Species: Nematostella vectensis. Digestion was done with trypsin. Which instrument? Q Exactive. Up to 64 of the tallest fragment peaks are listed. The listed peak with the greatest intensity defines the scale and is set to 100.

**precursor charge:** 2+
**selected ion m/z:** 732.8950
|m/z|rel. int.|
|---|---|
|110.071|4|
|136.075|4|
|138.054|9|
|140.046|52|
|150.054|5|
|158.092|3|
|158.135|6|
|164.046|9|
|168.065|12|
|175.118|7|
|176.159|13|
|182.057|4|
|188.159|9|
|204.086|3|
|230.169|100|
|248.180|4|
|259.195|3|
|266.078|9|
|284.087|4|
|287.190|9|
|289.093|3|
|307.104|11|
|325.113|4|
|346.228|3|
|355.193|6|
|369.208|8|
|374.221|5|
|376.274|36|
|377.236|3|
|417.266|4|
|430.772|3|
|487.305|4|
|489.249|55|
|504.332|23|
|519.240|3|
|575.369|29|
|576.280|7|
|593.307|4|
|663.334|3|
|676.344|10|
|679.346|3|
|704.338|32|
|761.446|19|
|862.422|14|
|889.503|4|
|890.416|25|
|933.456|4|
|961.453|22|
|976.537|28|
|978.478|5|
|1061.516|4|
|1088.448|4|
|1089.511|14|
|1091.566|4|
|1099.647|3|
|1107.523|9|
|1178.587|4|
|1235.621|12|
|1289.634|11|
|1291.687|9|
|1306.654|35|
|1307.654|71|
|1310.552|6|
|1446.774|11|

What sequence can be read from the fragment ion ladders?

Precursor record: m/z 732.8950 | charge 2+ | neutral mass 1463.775 Da.

y ions in order from the C-terminus, measured from water plus a proton (19.018):
y1 376.274: +357.256 = K(+229.16)
y2 504.332: +128.058 = Q
y3 575.369: +71.037 = A
y4 761.446: +186.077 = W
y5 889.503: +128.057 = Q
y6 976.537: +87.034 = S
y7 1091.566: +115.029 = D
y8 1178.587: +87.021 = S
From the last y ion to the whole peptide (MH+): 286.20 = G with the terminal +229.16

Reading from the N-terminal end, the b series starts at a proton (1.007):
b1 287.190: +286.183 = G with the terminal +229.16
b2 374.221: +87.031 = S
b3 489.249: +115.028 = D
b4 576.280: +87.031 = S
b5 704.338: +128.058 = Q
b6 890.416: +186.078 = W
b7 961.453: +71.037 = A
b8 1089.511: +128.058 = Q
Whole peptide (MH+, less water) minus the last b ion: 357.26 = K(+229.16)

The spectrum is assigned to [+229.1629]-GSDSQWAQK[+229.1629], calculated mass 1463.777 Da.

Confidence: near certain
Fragment matches:
whole tag: 230.169
a1: 259.195
b1: 287.190
a2: 346.228
b2: 374.221
y1: 376.274
y2-NH3: 487.305
b3: 489.249
y2: 504.332
y3: 575.369
b4: 576.280
a5: 676.344
b5: 704.338
y4: 761.446
a6: 862.422
y5: 889.503
b6: 890.416
a7: 933.456
b7: 961.453
y6: 976.537
a8: 1061.516
b8: 1089.511
y7: 1091.566
y8: 1178.587